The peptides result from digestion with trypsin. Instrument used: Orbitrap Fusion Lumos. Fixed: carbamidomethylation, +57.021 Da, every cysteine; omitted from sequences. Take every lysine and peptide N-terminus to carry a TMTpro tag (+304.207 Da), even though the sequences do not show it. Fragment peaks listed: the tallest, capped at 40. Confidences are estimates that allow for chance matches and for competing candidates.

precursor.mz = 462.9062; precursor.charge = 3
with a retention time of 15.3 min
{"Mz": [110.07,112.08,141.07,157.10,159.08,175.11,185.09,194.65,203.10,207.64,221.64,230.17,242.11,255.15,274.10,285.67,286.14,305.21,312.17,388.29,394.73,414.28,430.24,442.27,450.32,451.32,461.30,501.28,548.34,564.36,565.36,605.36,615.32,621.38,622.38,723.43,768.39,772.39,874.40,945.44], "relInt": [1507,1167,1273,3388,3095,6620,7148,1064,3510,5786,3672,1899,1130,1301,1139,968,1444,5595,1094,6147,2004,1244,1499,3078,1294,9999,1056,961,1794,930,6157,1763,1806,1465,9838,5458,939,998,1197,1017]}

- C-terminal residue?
  R (arginine).

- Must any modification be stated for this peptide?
  No modifications to list.

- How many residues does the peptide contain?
  Length: 11 residues.

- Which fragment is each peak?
  430.24 (y4), 501.28 (y5 +A), 615.32 (y6 +N), 874.40 (y9 +GSD), 945.44 (y10 +A), 442.27 (b1 +H), 221.64 (b1^2), 285.67 (b3^2 +AG), 772.39 (b5 +SD), 255.15 (y2-NH3), 312.17 (y3-NH3), 414.28 (a1), 110.07 (H immonium), 305.21 (intact tag)

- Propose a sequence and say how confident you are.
  HAGSDNATGPR
Probability: 99%

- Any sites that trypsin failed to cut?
  No.